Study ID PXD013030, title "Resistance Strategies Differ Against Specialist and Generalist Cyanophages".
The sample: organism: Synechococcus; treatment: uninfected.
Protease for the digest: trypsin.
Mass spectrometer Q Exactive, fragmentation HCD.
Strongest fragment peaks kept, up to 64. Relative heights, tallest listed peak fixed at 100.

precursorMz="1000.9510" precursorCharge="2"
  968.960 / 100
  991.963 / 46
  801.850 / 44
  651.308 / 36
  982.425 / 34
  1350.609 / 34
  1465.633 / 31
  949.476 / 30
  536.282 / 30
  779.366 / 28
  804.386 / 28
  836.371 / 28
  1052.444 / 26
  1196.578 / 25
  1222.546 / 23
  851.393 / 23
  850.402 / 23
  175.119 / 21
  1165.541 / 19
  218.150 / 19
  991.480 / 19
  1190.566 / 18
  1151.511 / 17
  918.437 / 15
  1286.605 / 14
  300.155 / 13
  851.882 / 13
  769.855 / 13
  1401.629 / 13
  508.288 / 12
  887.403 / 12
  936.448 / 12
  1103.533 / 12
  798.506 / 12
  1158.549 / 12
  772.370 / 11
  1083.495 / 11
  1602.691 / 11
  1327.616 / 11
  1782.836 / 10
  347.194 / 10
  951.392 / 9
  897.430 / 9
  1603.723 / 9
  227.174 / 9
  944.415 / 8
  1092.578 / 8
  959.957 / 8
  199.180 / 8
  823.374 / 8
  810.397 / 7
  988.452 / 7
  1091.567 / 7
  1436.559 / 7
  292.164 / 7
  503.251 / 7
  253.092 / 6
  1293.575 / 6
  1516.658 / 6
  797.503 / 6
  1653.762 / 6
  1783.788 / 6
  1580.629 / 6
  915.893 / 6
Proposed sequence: IGEVHDGAAVTDWM(ox)AQER - 80%; or IGEVHDGAAVTDW(ox)MAQER - 10%
Same sequence; the site is what is uncertain.
Annotation (first sequence): 968.960 -> prec-64(2+); 991.963 -> prec-18(2+); 801.850 -> y14(2+); 651.308 -> b6; 1350.609 -> y12; 1465.633 -> y13; 949.476 -> b10; 536.282 -> b5; 779.366 -> b8; 836.371 -> y6; 1052.444 -> y8; 1222.546 -> y10; 851.393 -> y15(2+); 850.402 -> b9; 175.119 -> y1; 1165.541 -> b12; 1151.511 -> y9; 1286.605 -> y12-64; 300.155 -> b3; 769.855 -> y14-64(2+); 1401.629 -> y13-64; 508.288 -> a5; 887.403 -> y7-64; 1158.549 -> y10-64; 772.370 -> y6-64; 1602.691 -> y14; 951.392 -> y7; 944.415 -> y17(2+); 503.251 -> y4; 253.092 -> int. HD; 1293.575 -> y11; 915.893 -> y16(2+)